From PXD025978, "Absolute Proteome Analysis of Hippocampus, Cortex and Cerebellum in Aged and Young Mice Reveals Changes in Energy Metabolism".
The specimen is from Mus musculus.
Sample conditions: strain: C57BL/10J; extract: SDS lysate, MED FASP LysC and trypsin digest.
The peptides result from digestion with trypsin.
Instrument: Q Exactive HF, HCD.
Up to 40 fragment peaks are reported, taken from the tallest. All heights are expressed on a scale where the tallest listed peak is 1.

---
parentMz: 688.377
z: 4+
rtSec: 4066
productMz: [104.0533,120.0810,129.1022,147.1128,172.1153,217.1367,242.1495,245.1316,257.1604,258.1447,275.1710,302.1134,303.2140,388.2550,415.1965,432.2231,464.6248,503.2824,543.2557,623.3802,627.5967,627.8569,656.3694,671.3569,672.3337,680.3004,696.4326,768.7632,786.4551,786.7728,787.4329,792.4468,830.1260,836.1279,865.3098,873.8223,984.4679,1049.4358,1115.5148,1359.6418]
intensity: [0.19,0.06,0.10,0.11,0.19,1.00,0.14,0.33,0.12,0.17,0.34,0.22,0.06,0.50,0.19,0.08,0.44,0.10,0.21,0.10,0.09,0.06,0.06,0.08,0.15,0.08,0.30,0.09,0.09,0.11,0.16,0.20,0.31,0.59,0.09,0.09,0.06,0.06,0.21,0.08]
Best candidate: MIMATNRPDTLDPALLRPGRLDRK 90%
Modified residues: none | Formula: C117H204N38O34S2 | Backbone bonds with an ion: 7 of 23 | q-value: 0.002 | Protein: 26S proteasome regulatory subunit 10B (Psmc6, P62334) | Position in protein: 275-298 | Species: Mus musculus
Ion assignments: 104.0533 is imm. M | 129.1022 is y1-H2O | 147.1128 is y1 | 217.1367 is a2 | 245.1316 is b2 | 257.1604 is y4-H2O++ | 303.2140 is y2 | 464.6248 is y12+++ | 696.4326 is y12++ | 768.7632 is y20+++ | 792.4468 is y21+++ | 836.1279 is y22+++ | 873.8223 is y23+++ | 1359.6418 is b12